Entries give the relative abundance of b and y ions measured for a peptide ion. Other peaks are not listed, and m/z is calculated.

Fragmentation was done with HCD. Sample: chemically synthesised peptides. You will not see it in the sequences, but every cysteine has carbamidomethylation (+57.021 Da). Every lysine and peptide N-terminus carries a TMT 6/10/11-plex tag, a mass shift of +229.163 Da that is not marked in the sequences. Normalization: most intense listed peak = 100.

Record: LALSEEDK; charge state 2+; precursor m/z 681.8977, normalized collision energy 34
(343.254,52) = b1 | (376.276,100) = y1 |
(414.291,56) = b2 | (491.303,20) = y2 |
(527.375,26) = b3 | (614.407,11) = b4 |
(620.345,10) = y3 | (743.450,10) = b5 |
(749.388,8) = y4 | (836.420,54) = y5 |
(872.493,8) = b6 | (949.504,33) = y6 |
(987.520,45) = b7 | (1020.541,53) = y7

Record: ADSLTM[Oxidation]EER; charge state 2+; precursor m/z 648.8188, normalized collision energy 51
(175.119,100) = y1 | (301.207,23) = b1 |
(304.162,61) = y2 | (416.234,84) = b2 |
(433.204,7) = y3 | (503.266,72) = b3 |
(616.350,20) = b4 | (717.398,7) = b5 |
(993.476,2) = b7

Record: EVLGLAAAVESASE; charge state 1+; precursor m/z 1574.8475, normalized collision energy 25
(359.213,9) = b1 | (458.281,18) = b2 |
(571.365,32) = b3 | (628.387,13) = b4 |
(741.471,52) = b5 | (812.508,67) = b6 |
(883.545,82) = b7 | (954.582,88) = b8 |
(1053.651,100) = b9 | (1182.693,76) = b10 |
(1269.725,26) = b11 | (1340.762,19) = b12 |
(1427.794,19) = b13

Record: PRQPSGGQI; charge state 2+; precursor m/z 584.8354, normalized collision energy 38
(132.102,17) = y1 | (260.160,8) = y2 |
(354.721,7) = b4^2 | (398.237,16) = b5^2 |
(426.748,18) = b6^2 | (455.259,30) = b7^2 |
(483.324,21) = b2 | (519.288,100) = b8^2 |
(558.288,18) = y6 | (611.383,15) = b3 |
(795.467,5) = b5 | (852.489,10) = b6 |
(909.510,27) = b7 | (1037.569,12) = b8

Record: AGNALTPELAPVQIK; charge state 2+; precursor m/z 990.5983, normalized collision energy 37
(301.207,20) = b1 | (358.229,14) = b2 |
(376.276,76) = y1 | (472.272,43) = b3 |
(489.360,36) = y2 | (499.334,1) = y7^2 |
(543.309,72) = b4 | (617.418,39) = y3 |
(656.393,94) = b5 | (716.487,4) = y4 |
(757.441,98) = b6 | (813.540,100) = y5 |
(854.493,1) = b7 | (884.577,30) = y6 |
(983.536,31) = b8 | (997.661,11) = y7 |
(1096.620,28) = b9 | (1126.703,3) = y8 |
(1167.657,34) = b10 | (1223.756,45) = y9 |
(1264.710,2) = b11 | (1324.804,11) = y10 |
(1363.778,4) = b12 | (1437.888,3) = y11 |
(1491.837,4) = b13 | (1508.925,2) = y12 |
(1604.921,1) = b14

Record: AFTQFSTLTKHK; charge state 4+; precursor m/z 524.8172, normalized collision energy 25
(257.171,8) = y2^2 | (301.207,1) = b1 |
(324.552,6) = y4^3 | (362.246,7) = y5^3 |
(376.276,11) = y1 | (395.929,11) = y6^3 |
(424.940,18) = y7^3 | (435.800,17) = y3^2 |
(448.276,11) = b2 | (473.962,19) = y8^3 |
(486.324,60) = y4^2 | (513.335,26) = y2 |
(516.648,3) = y9^3 | (542.866,44) = y5^2 |
(549.323,18) = b3 | (550.331,6) = y10^3 |
(574.331,7) = b11^3 | (593.390,71) = y6^2 |
(636.906,100) = y7^2 | (677.382,76) = b4 |
(710.440,53) = y8^2 | (792.464,6) = b10^2 |
(824.450,14) = b5 | (911.482,6) = b6 |
(1012.530,6) = b7

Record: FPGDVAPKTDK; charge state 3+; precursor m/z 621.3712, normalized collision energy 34
(376.276,29) = y1 | (377.239,68) = b1 |
(474.291,1) = b2 | (491.303,3) = y2 |
(523.834,62) = y5^2 | (531.313,1) = b3 |
(559.353,17) = y6^2 | (592.350,6) = y3 |
(608.887,60) = y7^2 | (635.882,6) = b8^2 |
(646.340,39) = b4 | (666.400,5) = y8^2 |
(686.405,2) = b9^2 | (694.911,7) = y9^2 |
(743.438,100) = y10^2 | (745.408,8) = b5 |
(816.445,11) = b6 | (1046.661,6) = y5 |
(1117.698,1) = y6

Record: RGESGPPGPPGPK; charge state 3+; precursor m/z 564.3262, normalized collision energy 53
(193.639,9) = b1^2 | (222.150,6) = b2^2 |
(237.168,18) = y2^2 | (265.679,2) = y3^2 |
(286.671,19) = b3^2 | (314.205,10) = y4^2 |
(330.187,19) = b4^2 | (358.698,57) = b5^2 |
(362.731,5) = y5^2 | (376.276,60) = y1 |
(386.271,19) = b1 | (407.224,100) = b6^2 |
(443.293,4) = b2 | (455.751,13) = b7^2 |
(473.328,75) = y2 | (484.262,10) = b8^2 |
(530.350,69) = y3 | (572.335,11) = b3 |
(627.403,53) = y4 | (653.354,4) = y12^2 |
(659.367,13) = b4 | (716.389,37) = b5 |
(724.456,5) = y5 | (781.477,3) = y6 |
(813.442,3) = b6 | (910.494,8) = b7 |
(967.516,4) = b8